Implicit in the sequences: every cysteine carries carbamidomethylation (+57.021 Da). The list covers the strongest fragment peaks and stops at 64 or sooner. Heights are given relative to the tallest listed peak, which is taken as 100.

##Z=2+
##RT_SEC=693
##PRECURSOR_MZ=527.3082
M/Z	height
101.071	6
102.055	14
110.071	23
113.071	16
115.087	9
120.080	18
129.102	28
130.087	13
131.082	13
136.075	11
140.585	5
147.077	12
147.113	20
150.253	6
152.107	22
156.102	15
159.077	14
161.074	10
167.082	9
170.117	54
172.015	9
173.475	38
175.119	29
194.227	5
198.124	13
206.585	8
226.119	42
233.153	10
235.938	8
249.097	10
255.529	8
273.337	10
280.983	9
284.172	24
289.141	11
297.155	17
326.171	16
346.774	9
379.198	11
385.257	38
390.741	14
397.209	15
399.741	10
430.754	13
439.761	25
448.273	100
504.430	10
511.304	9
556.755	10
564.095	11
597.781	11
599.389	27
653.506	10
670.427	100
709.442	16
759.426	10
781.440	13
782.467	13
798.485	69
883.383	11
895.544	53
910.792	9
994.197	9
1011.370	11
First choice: ASPQAK[hydroxyisobutyryl]PLR, probability 90%
Precursor error: +3.8 ppm
Intensity explained: 44%
Bond coverage: 6 of 8
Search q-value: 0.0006
Order not shown by the fragments: A1-S2, P7-L8
Peak labels:
101.071 → imm Q
131.082 → a2
159.077 → b2
175.119 → y1
198.124 → PQ-CO internal
226.119 → PQ internal
297.155 → PQA internal
385.257 → y3
439.761 → y7-NH3²⁺
448.273 → y7²⁺
599.389 → y4
670.427 → y5
798.485 → y6
895.544 → y7

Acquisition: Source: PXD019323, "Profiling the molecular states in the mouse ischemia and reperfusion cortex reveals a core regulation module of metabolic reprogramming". The sample is from Mus musculus. The proteins had been digested by trypsin. Measured on Q Exactive Plus (HCD).